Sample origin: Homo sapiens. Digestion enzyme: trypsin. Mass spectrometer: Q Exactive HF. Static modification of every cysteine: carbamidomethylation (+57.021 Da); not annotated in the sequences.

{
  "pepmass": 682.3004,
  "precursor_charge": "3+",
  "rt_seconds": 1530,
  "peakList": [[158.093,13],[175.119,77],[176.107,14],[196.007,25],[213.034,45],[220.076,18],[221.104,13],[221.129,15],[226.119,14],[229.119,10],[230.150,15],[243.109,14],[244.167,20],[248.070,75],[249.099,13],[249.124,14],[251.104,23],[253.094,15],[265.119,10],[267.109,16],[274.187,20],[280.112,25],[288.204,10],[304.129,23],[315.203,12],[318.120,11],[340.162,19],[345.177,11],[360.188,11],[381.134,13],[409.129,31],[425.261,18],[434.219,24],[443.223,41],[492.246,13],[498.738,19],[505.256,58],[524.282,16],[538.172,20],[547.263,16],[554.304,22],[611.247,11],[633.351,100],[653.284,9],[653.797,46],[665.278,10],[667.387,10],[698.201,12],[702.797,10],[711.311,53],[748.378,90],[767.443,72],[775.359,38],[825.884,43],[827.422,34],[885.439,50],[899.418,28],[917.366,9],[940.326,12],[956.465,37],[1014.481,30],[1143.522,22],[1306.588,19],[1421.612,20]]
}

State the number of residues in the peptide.
It contains 16 residues.

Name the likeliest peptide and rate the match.
1) SCFTKDYEEHDKACVR (almost certain)

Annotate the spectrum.
158.093: y1-NH3+ | 175.119: y1+ | 220.076: a2+ | 221.129: internal-FT-CO | 230.150: internal-TK | 248.070: b2+ | 249.099: internal-EH-H2O | 249.124: internal-FT | 253.094: internal-HD | 267.109: internal-EH | 274.187: y2+ | 304.129: b5-NH3++ | 345.177: internal-TKD | 434.219: y3+ | 443.223: y7++ | 492.246: internal-FTKD | 498.738: y8-H2O++ | 505.256: y4+ | 633.351: y5+ | 653.797: y10++ | 702.797: y11-NH3++ | 711.311: y11++ | 748.378: y6+ | 775.359: y12++ | 825.884: y13++ | 885.439: y7+ | 899.418: y14++ | 1014.481: y8+ | 1143.522: y9+ | 1306.588: y10+ | 1421.612: y11+

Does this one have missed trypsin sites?
2, C-terminal to K5 and K12.